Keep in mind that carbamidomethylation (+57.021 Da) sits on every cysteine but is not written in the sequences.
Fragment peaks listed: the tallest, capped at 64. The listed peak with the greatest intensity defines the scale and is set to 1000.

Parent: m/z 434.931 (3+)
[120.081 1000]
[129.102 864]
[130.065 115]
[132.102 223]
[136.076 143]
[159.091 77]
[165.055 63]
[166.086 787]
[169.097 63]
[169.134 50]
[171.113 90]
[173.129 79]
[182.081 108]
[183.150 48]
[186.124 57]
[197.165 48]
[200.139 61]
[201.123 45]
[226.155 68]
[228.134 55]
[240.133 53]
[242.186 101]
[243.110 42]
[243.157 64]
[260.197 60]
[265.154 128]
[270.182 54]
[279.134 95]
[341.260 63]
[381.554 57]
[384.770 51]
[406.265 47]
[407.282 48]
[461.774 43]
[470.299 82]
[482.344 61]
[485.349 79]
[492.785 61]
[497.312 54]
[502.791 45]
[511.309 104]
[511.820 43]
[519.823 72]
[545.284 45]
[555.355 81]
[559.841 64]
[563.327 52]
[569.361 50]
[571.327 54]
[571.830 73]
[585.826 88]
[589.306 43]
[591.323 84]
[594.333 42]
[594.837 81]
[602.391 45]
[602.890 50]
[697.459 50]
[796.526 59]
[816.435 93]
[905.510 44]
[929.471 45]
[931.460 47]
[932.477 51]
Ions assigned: 166.086 is y1 +F; 265.154 is y2 +V; 242.186 is b2 +KL; 341.260 is b3 +V; 470.299 is b4 +E; 697.459 is b6 +KV; 796.526 is b7 +V; 519.823 is b9++ +QN; 569.361 is b10++ +V; 589.306 is y5-NH3; 511.309 is b9-NH3++; 120.081 is Imm-F
Top candidate: KLVEKVVQNVF
Certainty: 99%
Modified residues: none; Molecular formula: C61H103N15O16; Monoisotopic mass: 1301.7707 Da; Explained intensity: 37%; From protein: Dimethyladenosine transferase 1, mitochondrial (TFB1M, Q8WVM0); Protein positions: 243-253; Taxon: Homo sapiens; Observed mass: 1301.771 Da; Residues whose order the peaks leave open: K1-L2, K5-V6, Q8-N9

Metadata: The sample was sourced from Homo sapiens. Experimental condition: strain: HEK 293T; extract: chymotrypsin digest. The proteins had been digested by chymotrypsin. The peptide ions were fragmented by HCD; the mass spectrometer was Q Exactive.